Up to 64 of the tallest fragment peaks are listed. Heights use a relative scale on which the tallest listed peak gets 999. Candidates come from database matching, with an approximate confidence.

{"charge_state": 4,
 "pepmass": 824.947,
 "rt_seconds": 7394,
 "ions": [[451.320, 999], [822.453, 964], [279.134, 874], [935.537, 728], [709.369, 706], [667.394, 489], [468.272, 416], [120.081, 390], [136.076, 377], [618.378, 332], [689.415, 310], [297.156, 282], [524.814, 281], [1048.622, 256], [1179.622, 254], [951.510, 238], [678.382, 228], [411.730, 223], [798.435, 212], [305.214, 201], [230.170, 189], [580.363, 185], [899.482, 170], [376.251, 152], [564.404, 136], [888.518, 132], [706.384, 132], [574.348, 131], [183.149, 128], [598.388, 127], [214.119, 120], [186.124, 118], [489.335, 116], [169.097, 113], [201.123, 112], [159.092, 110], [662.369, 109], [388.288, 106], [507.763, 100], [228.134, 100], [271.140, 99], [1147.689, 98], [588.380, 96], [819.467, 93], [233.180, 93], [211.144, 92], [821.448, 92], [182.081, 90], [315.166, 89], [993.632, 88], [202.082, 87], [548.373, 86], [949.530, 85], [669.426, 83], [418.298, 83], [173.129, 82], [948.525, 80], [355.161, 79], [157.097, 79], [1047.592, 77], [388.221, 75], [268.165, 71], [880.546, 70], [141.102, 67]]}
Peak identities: 451.320 -> y1 +K(tmtpro), 580.363 -> y2 +E, 667.394 -> y3 +S, 798.435 -> y4 +M, 899.482 -> y5 +T, 709.369 -> b4, 822.453 -> b5 +L, 935.537 -> b6 +L, 1048.622 -> b7 +L, 1147.689 -> b8 +V, 297.156 -> int SNL-H2O, 315.166 -> int SNL, 136.076 -> imm Y, 305.214 -> whole tag
Candidates:
* (tmtpro)-TTSDLLLVMSNLYSLNAGSLTMSEK(tmtpro): strong
Elemental formula: C131[13C]14H244N30[15N]4O47S2; Calculated monoisotopic mass: 3295.7541 Da; Intensity explained: 43%; Source protein: UTP--glucose-1-phosphate uridylyltransferase (Ugp2, A0A9K3Y8H8)

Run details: Source species: Rattus norvegicus. Experimental condition: strain: Wistar (RjHan:WI), male; material: liver; fraction: 1. Cleaved with trypsin. Mass spectrometer Q Exactive HF, fragmentation HCD.